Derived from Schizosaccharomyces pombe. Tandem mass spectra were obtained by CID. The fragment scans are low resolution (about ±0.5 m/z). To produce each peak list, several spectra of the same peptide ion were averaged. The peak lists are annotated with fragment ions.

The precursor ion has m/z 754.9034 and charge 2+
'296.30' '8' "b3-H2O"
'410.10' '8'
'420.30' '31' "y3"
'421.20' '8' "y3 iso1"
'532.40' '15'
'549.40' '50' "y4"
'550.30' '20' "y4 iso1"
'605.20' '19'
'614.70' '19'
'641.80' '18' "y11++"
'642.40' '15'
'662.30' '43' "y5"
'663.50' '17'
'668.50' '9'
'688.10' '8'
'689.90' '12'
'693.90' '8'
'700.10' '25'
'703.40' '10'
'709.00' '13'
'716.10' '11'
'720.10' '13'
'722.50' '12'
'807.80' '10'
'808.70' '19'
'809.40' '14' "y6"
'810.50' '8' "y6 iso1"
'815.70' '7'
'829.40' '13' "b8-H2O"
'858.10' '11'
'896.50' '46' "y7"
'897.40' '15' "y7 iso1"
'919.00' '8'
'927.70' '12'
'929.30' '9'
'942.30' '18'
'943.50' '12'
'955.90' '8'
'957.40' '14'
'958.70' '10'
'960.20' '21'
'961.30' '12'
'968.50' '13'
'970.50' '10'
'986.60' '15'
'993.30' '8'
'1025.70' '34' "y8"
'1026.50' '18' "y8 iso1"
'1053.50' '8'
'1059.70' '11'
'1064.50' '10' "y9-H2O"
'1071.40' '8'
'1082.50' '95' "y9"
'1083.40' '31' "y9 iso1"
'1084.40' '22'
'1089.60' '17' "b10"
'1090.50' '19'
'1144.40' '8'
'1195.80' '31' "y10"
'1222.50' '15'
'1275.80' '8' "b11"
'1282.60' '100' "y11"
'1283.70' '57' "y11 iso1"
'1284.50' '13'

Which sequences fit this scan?
LISLGESFLEWSK
Conf.: very strong
Could also be: none

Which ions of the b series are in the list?
b10 and b11.

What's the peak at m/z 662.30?
m/z 662.30 is assigned as y5, that is, the last 5 residues (LEWSK), charge 1+.

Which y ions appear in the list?
y3, y4, y5, y6, y7, y8, y9, y10 and y11.